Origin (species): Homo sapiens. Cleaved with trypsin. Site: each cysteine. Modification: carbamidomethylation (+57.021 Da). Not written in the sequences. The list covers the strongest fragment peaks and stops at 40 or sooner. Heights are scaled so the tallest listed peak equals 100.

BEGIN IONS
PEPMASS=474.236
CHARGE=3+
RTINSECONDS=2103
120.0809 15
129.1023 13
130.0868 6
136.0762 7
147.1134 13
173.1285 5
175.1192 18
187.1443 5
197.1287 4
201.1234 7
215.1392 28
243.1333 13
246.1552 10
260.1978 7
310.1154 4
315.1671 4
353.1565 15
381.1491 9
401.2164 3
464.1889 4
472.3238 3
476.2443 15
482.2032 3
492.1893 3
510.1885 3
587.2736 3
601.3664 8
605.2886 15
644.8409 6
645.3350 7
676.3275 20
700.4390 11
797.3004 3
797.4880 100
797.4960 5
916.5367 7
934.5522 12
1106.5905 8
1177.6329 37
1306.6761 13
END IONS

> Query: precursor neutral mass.
1419.686 Da; that is (m/z − 1.00728) times 3.

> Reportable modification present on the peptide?
None.

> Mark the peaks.
y6 = 676.3275, y1 = 175.1192, y5 = 605.2886, y4 = 476.2443, y2 = 246.1552, b3 = 315.1671, y5-H2O = 587.2736

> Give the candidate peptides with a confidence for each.
NSLESTLAETEAR
Match probability: 0.99
Close rivals: none close

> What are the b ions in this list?
b3.

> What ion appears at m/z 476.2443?
Ion: y4. m/z: 476.2443. Corresponds to the last 4 residues (TEAR), charge 1+.